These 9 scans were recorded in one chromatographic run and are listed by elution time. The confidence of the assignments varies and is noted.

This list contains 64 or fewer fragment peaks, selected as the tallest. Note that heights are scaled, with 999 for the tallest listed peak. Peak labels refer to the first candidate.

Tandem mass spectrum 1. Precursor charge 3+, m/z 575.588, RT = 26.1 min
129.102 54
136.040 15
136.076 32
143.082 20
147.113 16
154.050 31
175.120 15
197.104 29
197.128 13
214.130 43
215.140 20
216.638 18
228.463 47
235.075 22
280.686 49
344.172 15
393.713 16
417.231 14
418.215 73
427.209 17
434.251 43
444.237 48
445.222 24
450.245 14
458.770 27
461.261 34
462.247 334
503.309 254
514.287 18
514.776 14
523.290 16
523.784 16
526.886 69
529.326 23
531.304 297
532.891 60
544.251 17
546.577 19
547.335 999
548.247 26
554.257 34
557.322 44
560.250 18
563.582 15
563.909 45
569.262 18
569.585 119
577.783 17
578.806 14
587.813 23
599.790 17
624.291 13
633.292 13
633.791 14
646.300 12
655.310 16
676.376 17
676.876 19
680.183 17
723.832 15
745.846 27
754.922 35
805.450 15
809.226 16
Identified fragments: 129.102 = y1-H2O | 136.076 = Imm-Y | 147.113 = y1 | 235.075 = b2 | 280.686 = y4^2 | 393.713 = y6-NH3^2 | 458.770 = y7^2 | 514.287 = y8-H2O^2 | 514.776 = y8-NH3^2 | 523.290 = y8^2 | 546.577 = y12^3 | 554.257 = parent-CH4SO^3 | 569.585 = parent-H2O^3 | 578.806 = y9-H2O^2 | 587.813 = y9^2 | 655.310 = y10-H2O^2 | 680.183 = b5 | 745.846 = y11^2 | 809.226 = b6
Leading candidate: SM(+15.99)YEEEINETRRK + an aluminium ion in place of three protons (+23.958 Da) (site open) [tentative]

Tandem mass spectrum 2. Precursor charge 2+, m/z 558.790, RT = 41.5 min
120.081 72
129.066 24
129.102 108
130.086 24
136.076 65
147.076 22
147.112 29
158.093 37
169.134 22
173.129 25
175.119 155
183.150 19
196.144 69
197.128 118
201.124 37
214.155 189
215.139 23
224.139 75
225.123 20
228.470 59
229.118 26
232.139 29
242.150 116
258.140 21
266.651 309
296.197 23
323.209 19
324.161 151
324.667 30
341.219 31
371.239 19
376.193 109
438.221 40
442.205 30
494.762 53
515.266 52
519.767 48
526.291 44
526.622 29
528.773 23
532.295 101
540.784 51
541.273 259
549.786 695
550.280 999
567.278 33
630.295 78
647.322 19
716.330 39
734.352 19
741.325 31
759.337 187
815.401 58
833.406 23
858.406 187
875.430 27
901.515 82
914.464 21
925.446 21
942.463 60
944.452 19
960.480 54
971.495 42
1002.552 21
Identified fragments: 158.093 = y1-NH3 | 175.119 = y1 | 201.124 = int. VE-CO | 214.155 = a2 | 224.139 = b2-H2O | 225.123 = b2-NH3 | 229.118 = int. VE | 232.139 = y2 | 242.150 = b2 | 258.140 = y5-NH3^2 | 266.651 = y5^2 | 323.209 = b3-H2O | 324.161 = y6^2 | 341.219 = b3 | 376.193 = y4 | 438.221 = y8^2 | 494.762 = y9^2 | 515.266 = y5-NH3 | 532.295 = y5 | 549.786 = parent-H2O^2 | 550.280 = parent-NH3^2 | 567.278 = b5-H2O | 630.295 = y6-NH3 | 647.322 = y6 | 759.337 = y7-NH3 | 858.406 = y8-NH3 | 875.430 = y8 | 914.464 = a9 | 925.446 = b9-NH3 | 942.463 = b9 | 971.495 = y9-NH3
Leading candidate: QLVEDRGSGR [firm]
Share of listed intensity explained: 71%; Protein match: Probable ATP-dependent RNA helicase DDX5 (DDX5, P17844); Protein's organism: Homo sapiens

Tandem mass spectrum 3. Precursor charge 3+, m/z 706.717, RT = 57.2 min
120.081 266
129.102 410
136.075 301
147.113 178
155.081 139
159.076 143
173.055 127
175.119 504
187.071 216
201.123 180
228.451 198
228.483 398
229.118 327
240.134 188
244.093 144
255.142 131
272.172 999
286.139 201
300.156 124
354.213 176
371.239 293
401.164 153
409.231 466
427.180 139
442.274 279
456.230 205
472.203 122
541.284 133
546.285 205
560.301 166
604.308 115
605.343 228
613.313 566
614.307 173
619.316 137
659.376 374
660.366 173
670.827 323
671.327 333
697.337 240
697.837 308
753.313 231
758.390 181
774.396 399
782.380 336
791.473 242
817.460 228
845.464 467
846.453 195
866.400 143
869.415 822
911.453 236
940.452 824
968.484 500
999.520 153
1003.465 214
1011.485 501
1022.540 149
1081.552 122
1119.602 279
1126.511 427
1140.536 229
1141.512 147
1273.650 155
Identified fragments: 120.081 = Imm-F | 129.102 = y1-H2O | 136.075 = Imm-Y | 147.113 = y1 | 560.301 = y11^2 | 791.473 = y7 | 845.464 = b6 | 999.520 = b8 | 1022.540 = y10 | 1119.602 = y11
Leading candidate: QLR(+28.03)YQQPGPGSSPSSFLLK [speculative]

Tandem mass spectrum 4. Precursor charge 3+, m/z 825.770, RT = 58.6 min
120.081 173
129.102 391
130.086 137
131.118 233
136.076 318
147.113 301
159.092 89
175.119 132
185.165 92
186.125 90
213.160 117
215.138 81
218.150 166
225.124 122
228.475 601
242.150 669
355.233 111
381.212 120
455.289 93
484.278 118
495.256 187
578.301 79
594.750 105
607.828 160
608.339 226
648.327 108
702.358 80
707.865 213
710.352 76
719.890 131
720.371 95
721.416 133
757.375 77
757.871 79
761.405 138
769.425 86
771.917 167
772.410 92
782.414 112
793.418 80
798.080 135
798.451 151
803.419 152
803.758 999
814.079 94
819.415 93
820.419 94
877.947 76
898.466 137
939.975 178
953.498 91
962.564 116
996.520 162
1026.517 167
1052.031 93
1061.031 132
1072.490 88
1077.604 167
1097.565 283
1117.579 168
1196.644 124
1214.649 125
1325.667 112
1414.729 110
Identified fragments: 129.102 = y1-H2O | 130.086 = y1-NH3 | 136.076 = Imm-Y | 147.113 = y1 | 186.125 = int. GK | 218.150 = y2 | 225.124 = b2-NH3 | 242.150 = b2 | 355.233 = b3 | 381.212 = y3 | 484.278 = b4 | 495.256 = y4 | 607.828 = y10^2 | 608.339 = y5 | 707.865 = y12^2 | 721.416 = y6 | 757.375 = b13^2 | 757.871 = b13^2 iso1 | 771.917 = y13^2 | 877.947 = b15^2 | 939.975 = y16^2 | 962.564 = y8 | 996.520 = y17^2 | 1052.031 = y18-H2O^2 | 1061.031 = y18^2 | 1077.604 = y9 | 1117.579 = y19^2 | 1196.644 = y10-H2O | 1214.649 = y10 | 1325.667 = y11-H2O | 1414.729 = y12
Leading candidate: LQIELGKC(+47.98)KAEHDQLLLNYAK [fair]

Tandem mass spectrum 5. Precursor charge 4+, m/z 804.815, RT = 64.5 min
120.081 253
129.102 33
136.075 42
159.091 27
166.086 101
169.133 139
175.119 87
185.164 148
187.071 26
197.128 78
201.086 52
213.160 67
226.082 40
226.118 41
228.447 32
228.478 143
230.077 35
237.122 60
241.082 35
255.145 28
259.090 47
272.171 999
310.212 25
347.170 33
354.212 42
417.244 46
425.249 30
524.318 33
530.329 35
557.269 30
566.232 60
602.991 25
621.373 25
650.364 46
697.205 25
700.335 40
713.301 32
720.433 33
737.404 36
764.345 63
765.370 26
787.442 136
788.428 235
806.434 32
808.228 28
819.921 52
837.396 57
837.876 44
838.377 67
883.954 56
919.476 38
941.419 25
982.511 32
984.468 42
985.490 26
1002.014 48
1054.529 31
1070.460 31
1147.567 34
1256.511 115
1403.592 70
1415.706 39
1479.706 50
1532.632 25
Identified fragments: 120.081 = Imm-F | 175.119 = y1 | 226.082 = b2-H2O | 255.145 = y2-NH3 | 272.171 = y2 | 697.205 = b6 | 700.335 = y6 | 764.345 = y13^2 | 808.228 = b7-H2O | 837.396 = y7 | 837.876 = y14^2 | 838.377 = y14^2 iso1 | 984.468 = y8
Leading candidate: ENENGEEEEEEAEFGEEDLFHQQGDPR + an aluminium ion in place of three protons (+23.958 Da) (site open) [tentative]

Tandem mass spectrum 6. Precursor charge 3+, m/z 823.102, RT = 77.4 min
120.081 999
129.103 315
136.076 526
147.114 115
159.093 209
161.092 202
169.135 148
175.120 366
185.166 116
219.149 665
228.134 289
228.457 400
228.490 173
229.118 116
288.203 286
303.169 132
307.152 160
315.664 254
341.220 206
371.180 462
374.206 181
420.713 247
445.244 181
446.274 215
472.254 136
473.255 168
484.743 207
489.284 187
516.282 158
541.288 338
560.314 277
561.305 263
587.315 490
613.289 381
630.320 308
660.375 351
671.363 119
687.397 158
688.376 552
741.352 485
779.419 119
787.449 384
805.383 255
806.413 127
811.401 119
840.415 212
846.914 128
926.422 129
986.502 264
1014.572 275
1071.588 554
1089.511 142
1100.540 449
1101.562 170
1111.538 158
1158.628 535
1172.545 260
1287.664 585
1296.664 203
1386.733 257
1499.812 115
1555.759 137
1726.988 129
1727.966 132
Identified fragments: 120.081 = Imm-F | 175.120 = y1 | 288.203 = y2 | 472.254 = y4-NH3 | 489.284 = y4 | 560.314 = y10^2 | 688.376 = y6 | 787.449 = y7 | 1386.733 = y13-H2O
Leading candidate: AGAAFFNEVRN(+0.98)AVFGKVAQNSIR [speculative]; AGAAFFN(+0.98)EVRNAVFGKVAQNSIR [speculative]; AGAAFFNEVRNAVFGKVAQNSIR with an M+1 precursor [speculative]

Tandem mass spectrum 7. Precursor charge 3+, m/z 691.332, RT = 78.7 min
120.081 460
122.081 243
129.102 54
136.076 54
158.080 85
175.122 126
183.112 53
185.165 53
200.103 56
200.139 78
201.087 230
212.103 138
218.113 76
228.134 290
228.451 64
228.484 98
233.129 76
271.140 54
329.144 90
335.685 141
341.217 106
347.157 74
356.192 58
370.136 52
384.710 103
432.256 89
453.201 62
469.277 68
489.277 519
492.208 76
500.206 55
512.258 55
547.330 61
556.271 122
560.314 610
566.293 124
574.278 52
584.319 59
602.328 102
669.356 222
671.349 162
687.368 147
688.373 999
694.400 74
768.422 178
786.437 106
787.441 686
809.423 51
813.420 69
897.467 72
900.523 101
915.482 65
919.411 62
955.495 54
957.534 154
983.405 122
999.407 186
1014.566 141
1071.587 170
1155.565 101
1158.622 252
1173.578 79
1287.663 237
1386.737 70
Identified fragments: none made
Leading candidate: no reliable match

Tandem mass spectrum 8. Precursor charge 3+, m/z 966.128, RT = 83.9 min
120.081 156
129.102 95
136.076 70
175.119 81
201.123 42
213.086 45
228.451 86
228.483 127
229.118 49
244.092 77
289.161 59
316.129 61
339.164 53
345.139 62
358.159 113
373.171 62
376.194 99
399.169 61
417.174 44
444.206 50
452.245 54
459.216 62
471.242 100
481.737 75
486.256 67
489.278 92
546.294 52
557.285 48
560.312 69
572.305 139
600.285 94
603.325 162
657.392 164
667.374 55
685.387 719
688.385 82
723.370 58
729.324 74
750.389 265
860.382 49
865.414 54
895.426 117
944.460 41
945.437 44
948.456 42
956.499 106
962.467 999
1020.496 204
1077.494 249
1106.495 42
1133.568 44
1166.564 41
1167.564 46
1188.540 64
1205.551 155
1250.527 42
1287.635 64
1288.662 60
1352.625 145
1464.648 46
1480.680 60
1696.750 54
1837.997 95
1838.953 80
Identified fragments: 120.081 = Imm-F | 175.119 = y1 | 201.123 = int. TV | 213.086 = int. DP | 229.118 = int. DL | 244.092 = int. QD | 289.161 = y3 | 316.129 = int. PW(+31.99) | 345.139 = int. SEQ | 373.171 = int. SGDL | 376.194 = y4 | 399.169 = int. PW(+31.99)T-H2O | 417.174 = int. PW(+31.99)T | 444.206 = int. VSEQ | 459.216 = b5 | 481.737 = y10^2 | 489.278 = y5 | 546.294 = y6 | 572.305 = b6 | 603.325 = y7 | 657.392 = a7 | 667.374 = b7-H2O | 685.387 = b7 | 750.389 = y8 | 865.414 = y9 | 944.460 = y10-H2O | 945.437 = y10-NH3 | 962.467 = y10 | 1077.494 = y11 | 1106.495 = y20^2 | 1188.540 = y12-NH3 | 1205.551 = y12 | 1352.625 = y13 | 1480.680 = y14 | 1696.750 = y16
Leading candidate: KASGDLIPW(+31.99)TVSEQFQDPDFGGLSGGR [good]
Share of listed intensity explained: 68%; Protein match: RNA cytidine acetyltransferase (NAT10, Q9H0A0); Protein's organism: Homo sapiens

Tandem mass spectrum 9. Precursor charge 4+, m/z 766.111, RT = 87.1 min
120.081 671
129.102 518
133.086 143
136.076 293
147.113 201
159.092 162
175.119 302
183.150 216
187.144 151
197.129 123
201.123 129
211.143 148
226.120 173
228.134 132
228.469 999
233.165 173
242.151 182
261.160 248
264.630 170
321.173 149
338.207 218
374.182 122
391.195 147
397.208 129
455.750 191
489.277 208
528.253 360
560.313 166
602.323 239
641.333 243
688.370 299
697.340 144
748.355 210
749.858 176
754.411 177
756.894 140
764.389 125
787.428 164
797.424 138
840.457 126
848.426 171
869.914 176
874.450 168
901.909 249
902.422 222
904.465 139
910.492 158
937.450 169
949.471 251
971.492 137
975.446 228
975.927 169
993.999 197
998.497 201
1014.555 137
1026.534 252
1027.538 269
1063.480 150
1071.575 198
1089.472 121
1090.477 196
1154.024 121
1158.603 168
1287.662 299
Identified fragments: 120.081 = Imm-F | 175.119 = y1 | 264.630 = y4^2 | 321.173 = y5^2 | 391.195 = y3 | 528.253 = y4 | 641.333 = y5 | 749.858 = parent-CH4SO^4 | 754.411 = y6 | 869.914 = y14^2 | 901.909 = b15^2 | 998.497 = y8 | 1089.472 = b18^2 | 1154.024 = b19^2
Leading candidate: SQNRNGEFELM(+15.99)HVDEFIDELLHSER with an M+1 precursor [good]
Share of listed intensity explained: 24%; Protein match: Pre-mRNA-splicing factor 38A (PRPF38A, Q8NAV1); Protein's organism: Homo sapiens

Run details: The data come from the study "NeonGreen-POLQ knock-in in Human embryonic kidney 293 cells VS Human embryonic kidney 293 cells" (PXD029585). The sample analysed here came from Homo sapiens. Pull-down of endogenously NeonGreen-tagged DNA polymerase theta (Polθ) from nuclear extracts of HEK-293T knock-in cells to identify its binding partners, compared with the same beads incubated in extracts of untagged parental HEK cells. The study addresses how Polθ repairs DNA double-strand breaks in mitosis and interacts with homologous recombination proteins; three independent experiments were analysed. Recorded for this sample: strain: HEK-293T; material: nuclear extract; extract: mNeonGreen-Trap immunoprecipitation. Enzyme: trypsin. Instrument and fragmentation method: Orbitrap Exploris 480, HCD.